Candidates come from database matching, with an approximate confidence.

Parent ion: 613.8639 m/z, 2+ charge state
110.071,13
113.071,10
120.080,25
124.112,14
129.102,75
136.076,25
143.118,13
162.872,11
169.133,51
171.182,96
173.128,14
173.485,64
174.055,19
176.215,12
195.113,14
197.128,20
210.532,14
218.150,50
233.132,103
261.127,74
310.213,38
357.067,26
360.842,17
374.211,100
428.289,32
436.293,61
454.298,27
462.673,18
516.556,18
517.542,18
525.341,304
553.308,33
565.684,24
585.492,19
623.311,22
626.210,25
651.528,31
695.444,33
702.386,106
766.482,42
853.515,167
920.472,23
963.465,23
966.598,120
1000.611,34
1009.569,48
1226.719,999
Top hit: M(ox)LISAGLPPLKA
Confidence: 0.99
Mods: oxidation on M1
Formula: C56H99N13O15S
Error: +2.3 ppm
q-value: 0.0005
Protein match: ATP-dependent RNA helicase DHX15 (DHX15, O43143)
Taxon: Homo sapiens
Precursor neutral mass: 1225.713 Da
Order taken from the database: M1-L2, G6-L7, P9-L10, K11-A12
Fragment ions: 197.128 -> b2-CH4SO, 218.150 -> y2, 233.132 -> a2, 261.127 -> b2, 310.213 -> b3-CH4SO, 374.211 -> b3, 428.289 -> y4, 436.293 -> internal-PPLK, 525.341 -> y5, 695.444 -> y7, 702.386 -> b7, 766.482 -> y8, 853.515 -> y9, 966.598 -> y10, 1009.569 -> b10, 1226.719 -> precursor

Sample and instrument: Sample origin: Homo sapiens. Experimental condition: run type: fraction series; strain: SK-N-MC expressing HLA-A*02:01; material: cells; health: Ewing sarcoma; treatment: untreated; extract: HLA class I peptides (bb7.2 immunoprecipitation); fraction: 8. A protease was not used on the sample before the peptides were measured. Data acquired on Orbitrap Fusion.